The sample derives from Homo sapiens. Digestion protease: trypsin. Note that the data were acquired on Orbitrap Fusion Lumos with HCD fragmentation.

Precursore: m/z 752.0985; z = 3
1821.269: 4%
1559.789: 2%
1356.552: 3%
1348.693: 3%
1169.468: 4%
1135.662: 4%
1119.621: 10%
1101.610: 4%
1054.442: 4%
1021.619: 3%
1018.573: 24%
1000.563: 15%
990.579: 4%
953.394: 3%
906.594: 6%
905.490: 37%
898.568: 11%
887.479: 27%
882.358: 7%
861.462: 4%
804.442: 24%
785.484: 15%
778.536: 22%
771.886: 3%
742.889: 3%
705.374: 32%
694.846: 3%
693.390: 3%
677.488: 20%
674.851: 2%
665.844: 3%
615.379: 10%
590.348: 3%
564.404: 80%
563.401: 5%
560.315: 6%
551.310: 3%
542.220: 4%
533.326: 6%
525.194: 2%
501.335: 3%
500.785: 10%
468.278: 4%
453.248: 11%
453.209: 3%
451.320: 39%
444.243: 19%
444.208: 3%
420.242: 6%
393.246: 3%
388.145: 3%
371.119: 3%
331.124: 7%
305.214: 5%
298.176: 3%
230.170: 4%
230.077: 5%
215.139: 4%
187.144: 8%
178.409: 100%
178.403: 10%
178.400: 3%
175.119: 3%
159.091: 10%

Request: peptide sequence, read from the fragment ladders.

The precursor m/z of 752.0985 at charge 3+ translates to a neutral mass of 2253.274 Da.

Stepping through the y ions from the C-terminus, beginning from water plus a proton (19.018):
y1 451.320: +432.302 = K(+304.21)
y2 564.404: +113.084 = L/I
y3 677.488: +113.084 = L/I
y4 778.536: +101.048 = T
y(n) 906.594: +128.058 = a gap consistent with Q, or A + G
y(n) 1021.619: +115.025 = D
y(n) 1135.662: +114.043 = N
Gap from the last y ion to MH+: 1118.62 = a gap (residues unknown)

Here is the b series, read from the N-terminus and starting from a proton (1.007):
b1 420.242: +419.235 = D with the terminal +304.21
b2 533.326: +113.084 = L/I
b3 590.348: +57.022 = G
b4 705.374: +115.026 = D
b5 804.442: +99.068 = V
b6 905.490: +101.048 = T
b7 1018.573: +113.083 = L/I
b8 1119.621: +101.048 = T
b10 1348.693: +229.072 = a gap consistent with D + N

The steps fix (+304.21)-DLGDVTLTND[gap 128.058]TLLK(+304.21), where a mass stands for residues that they leave open. L = Leu or Ile.

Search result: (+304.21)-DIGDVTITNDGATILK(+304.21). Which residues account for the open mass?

GA accounts for the 128.058 gap (calc. 128.059).
Peptide mass: 2253.271 Da (calculated).

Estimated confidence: 99%
Peak annotations: int TI-CO (187.144), int TI (215.139), int ND (230.077), intact tag (305.214), int TND (331.124), int TNDG (388.145), b1 (420.242), int ITND (444.208), y1 (451.320), b2 (533.326), y2 (564.404), b3 (590.348), y3 (677.488), b4 (705.374), y4 (778.536), b5 (804.442), b6-H2O (887.479), b6 (905.490), y6 (906.594), a7 (990.579), b7-H2O (1000.563), b7 (1018.573), y7 (1021.619), b8-H2O (1101.610), b8 (1119.621), y8 (1135.662), b10 (1348.693), b13-H2O (1559.789)